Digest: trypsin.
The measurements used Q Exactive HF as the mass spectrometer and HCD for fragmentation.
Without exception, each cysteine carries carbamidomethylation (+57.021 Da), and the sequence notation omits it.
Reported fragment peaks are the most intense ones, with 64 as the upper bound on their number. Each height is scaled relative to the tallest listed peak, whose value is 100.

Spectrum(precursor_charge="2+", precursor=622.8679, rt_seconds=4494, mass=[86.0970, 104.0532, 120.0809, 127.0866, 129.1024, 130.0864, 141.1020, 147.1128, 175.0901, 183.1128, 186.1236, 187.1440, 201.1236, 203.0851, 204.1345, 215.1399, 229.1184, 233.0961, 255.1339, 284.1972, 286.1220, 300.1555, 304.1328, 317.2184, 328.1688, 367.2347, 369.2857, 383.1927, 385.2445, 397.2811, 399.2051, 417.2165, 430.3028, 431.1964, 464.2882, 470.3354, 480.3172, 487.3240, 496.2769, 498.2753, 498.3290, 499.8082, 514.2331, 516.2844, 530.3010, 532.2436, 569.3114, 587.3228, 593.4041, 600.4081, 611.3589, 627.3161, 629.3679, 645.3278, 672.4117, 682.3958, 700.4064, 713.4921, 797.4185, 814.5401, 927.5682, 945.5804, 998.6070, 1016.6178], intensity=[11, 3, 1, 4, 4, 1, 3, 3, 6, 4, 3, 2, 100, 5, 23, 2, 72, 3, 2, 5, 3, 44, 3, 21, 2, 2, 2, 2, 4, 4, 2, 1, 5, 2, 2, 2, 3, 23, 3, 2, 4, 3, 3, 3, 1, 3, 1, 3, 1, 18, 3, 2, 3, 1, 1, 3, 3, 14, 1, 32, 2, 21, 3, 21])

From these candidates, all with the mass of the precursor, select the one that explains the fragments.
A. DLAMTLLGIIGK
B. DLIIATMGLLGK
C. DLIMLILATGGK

Answer: A
Match counts for b and y ions: 15 for A, 7 for B and 4 for C.

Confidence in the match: near certain, 99%
Explained peaks:
- 86.0970: imm. L/I
- 104.0532: imm. M
- 129.1024: y1-H2O
- 130.0864: y1-NH3
- 147.1128: y1
- 175.0901: int(AM-CO)
- 186.1236: y2-H2O
- 187.1440: int(TL-CO)
- 201.1236: a2
- 203.0851: int(AM)
- 204.1345: y2
- 215.1399: int(TL)
- 229.1184: b2
- 233.0961: int(MT)
- 284.1972: int(LLG)
- 286.1220: int(AMT-H2O)
- 300.1555: b3
- 304.1328: int(AMT)
- 317.2184: y3
- 385.2445: int(TLLG)
- 397.2811: int(LLGI)
- 417.2165: int(LAMT)
- 430.3028: y4
- 431.1964: b4
- 464.2882: y9-H2O 2+
- 487.3240: y5
- 499.8082: y10-H2O 2+
- 514.2331: b5-H2O
- 532.2436: b5
- 600.4081: y6
- 627.3161: b6-H2O
- 645.3278: b6
- 713.4921: y7
- 797.4185: b8-H2O
- 814.5401: y8
- 927.5682: y9-H2O
- 945.5804: y9
- 998.6070: y10-H2O
- 1016.6178: y10